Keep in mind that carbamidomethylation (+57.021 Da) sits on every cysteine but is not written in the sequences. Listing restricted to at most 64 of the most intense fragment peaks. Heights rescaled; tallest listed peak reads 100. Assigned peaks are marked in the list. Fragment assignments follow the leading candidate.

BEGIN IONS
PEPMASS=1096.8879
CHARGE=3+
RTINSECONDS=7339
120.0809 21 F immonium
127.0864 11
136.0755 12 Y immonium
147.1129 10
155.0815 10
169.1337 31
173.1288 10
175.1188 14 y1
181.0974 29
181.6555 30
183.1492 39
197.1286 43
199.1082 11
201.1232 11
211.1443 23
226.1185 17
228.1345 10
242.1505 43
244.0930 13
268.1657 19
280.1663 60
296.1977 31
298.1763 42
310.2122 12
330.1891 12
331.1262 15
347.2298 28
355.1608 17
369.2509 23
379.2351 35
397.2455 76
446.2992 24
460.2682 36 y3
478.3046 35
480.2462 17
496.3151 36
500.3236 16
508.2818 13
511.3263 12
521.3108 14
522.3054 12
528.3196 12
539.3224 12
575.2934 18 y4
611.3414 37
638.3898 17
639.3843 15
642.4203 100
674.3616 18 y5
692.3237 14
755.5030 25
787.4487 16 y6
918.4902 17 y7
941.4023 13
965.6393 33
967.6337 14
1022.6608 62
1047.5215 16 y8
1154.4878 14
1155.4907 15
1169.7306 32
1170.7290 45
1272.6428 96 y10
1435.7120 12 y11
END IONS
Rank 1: VFPVLNLAVGGSGGGDPATGSYPQEMLVDWVR (strong, 90%)
Mods: none; Calculated monoisotopic mass: 3287.6285 Da; Precursor mass error: +4.1 ppm; Explained intensity: 17%; Bond coverage: 9 of 31; Protein: Possible beta-1,3-glucanase (Rv0315, O07242); Organism: Mycobacterium tuberculosis; Order not fixed by the main ion series: V1-S21, P23-Q24, W30-V31
Probable co-eluting peptide: IQPTVVVDPDPDGPLMSNEIFGPILPVVTVK (3+, m/z 1096.26): 147.1129 = y1 | 242.1505 = b2 | 347.2298 = y3 | 446.2992 = y4 | 539.3224 = b5 | 638.3898 = b6 | 642.4203 = y6 | 755.5030 = y7 | 965.6393 = y9 | 1022.6608 = y10 | 1169.7306 = y11

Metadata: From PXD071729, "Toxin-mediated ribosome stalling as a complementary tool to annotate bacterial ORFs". The sample comes from Mycobacterium tuberculosis H37Rv. Proteins were proteolysed with trypsin. The instrument was Orbitrap Eclipse.